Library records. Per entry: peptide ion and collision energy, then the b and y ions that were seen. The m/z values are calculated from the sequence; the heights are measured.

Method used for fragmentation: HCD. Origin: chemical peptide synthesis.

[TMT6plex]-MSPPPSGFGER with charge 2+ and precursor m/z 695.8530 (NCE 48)
175.119; 759 (y1)
283.140; 50 (y5++)
304.162; 40 (y2)
361.211; 759 (b1)
375.182; 40 (y7++)
423.709; 30 (y8++)
448.243; 999 (b2)
508.251; 60 (y4)
545.295; 50 (b3)
565.273; 120 (y5)
652.305; 90 (y6)
749.358; 170 (y7)
826.433; 20 (b6)
846.410; 150 (y8)
883.455; 50 (b7)
943.463; 130 (y9)
1030.495; 50 (y10)

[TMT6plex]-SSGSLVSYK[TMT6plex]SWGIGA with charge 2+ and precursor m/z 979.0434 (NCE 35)
317.202; 411 (b1)
404.234; 294 (b2)
461.256; 176 (b3)
548.288; 529 (b4)
661.372; 881 (b5)
684.400; 646 (b9++)
727.916; 588 (b10++)
760.440; 764 (b6)
820.956; 411 (b11++)
847.472; 353 (b7)
849.467; 999 (b12++)
906.009; 353 (b13++)
934.520; 235 (b14++)
947.551; 235 (y7)
1010.536; 176 (b8)
1110.615; 118 (y8)
1197.646; 294 (y9)
1296.715; 118 (y10)

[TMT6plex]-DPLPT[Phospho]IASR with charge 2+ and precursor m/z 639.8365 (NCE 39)
175.119; 230 (y1)
262.151; 50 (y2)
333.188; 70 (y3)
345.197; 999 (b1)
442.250; 100 (b2)
446.272; 110 (y4)
555.334; 400 (b3)

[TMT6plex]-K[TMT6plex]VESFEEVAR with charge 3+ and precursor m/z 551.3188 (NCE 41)
175.119; 869 (y1)
246.156; 100 (y2)
294.218; 250 (b1++)
343.752; 90 (b2++)
345.224; 300 (y3)
408.273; 380 (b3++)
451.789; 310 (b4++)
474.267; 280 (y4)
525.323; 410 (b5++)
587.428; 60 (b1)
589.845; 999 (b6++)
603.310; 120 (y5)
654.366; 989 (b7++)
686.497; 20 (b2)
703.900; 90 (b8++)
739.419; 110 (b9++)
750.378; 110 (y6)
815.539; 40 (b3)
837.410; 340 (y7)
902.571; 20 (b4)
966.453; 190 (y8)
1049.640; 20 (b5)
1065.521; 230 (y9)
1178.682; 50 (b6)
1307.725; 50 (b7)